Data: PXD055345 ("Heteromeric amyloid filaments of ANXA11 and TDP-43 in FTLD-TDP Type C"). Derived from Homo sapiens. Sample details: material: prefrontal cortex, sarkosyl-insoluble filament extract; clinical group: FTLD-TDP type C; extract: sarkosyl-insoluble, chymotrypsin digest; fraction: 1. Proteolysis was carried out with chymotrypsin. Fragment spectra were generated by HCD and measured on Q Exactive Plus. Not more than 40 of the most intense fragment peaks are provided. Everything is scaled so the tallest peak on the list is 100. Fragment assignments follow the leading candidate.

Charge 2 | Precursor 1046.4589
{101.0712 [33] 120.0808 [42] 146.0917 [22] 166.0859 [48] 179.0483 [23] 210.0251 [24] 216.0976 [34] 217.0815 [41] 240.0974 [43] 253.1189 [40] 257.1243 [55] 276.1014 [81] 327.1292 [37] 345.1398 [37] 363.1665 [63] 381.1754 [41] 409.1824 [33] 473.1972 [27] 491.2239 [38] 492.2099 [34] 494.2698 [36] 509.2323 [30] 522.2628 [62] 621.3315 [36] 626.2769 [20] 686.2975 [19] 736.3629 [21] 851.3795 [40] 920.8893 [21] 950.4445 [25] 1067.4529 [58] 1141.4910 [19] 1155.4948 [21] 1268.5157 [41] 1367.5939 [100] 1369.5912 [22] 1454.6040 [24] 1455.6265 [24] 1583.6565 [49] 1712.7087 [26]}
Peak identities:
101.07: immonium Q
120.08: immonium F
166.09: y1
216.10: QS internal
217.08: DT internal
253.12: y2
257.12: QQ internal
327.13: SEQ-H2O internal
345.14: SEQ internal
363.17: y3-H2O
381.18: y3
409.18: b4
473.20: SEQQ internal
491.22: y4-H2O
492.21: y4-NH3
494.27: a5
509.23: y4
522.26: b5
621.33: b6
736.36: b7
851.38: b8
1067.45: b10
1268.52: b12
1367.59: b13
1454.60: b14
1583.66: b15
Likeliest peptide: SPSHIVN[+0.9840]DTDSNVSEQQSF - 99%
PTMs: deamidation on N7
Formula: C86H130N24O37
Mass error: +0.2 ppm
Protein's organism: Homo sapiens
Observed mass: 2090.903 Da